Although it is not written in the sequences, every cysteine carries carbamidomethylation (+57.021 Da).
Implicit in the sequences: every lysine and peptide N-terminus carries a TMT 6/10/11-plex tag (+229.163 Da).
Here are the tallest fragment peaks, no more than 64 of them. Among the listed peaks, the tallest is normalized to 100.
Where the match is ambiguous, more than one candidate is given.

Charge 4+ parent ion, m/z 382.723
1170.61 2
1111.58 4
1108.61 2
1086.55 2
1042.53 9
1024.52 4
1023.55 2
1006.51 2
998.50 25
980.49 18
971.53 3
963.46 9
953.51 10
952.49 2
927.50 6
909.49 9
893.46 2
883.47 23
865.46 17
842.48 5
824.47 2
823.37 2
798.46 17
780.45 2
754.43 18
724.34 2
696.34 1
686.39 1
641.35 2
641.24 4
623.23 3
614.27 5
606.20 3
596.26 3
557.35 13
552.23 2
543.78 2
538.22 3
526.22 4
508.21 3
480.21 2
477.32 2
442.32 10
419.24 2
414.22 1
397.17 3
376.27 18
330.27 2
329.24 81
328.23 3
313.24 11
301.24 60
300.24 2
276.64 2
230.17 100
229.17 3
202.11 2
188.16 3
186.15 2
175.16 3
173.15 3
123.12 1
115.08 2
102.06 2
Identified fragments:
y(1) 376.27
y(2) 477.32
y(6) 971.53
y(7) 1086.55
y(7)++ 543.78
b(1) 329.24
b(2) 442.32
b(3) 557.35
b(4) 724.34
y(6)-H2O 953.51
a(1) 301.24
a(4) 696.34
cleaved tag 230.17
Suggested sequence: VLDELTLTK + a calcium ion in place of two protons (+37.947 Da) (site open)
Assignment confidence: 0.90
Other possibilities: none in contention
Taxon: Homo sapiens | Precursor neutral mass: 1526.863 Da

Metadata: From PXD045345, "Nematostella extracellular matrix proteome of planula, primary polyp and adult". The specimen is from Nematostella vectensis. Digestion enzyme: trypsin. The instrument was Q Exactive.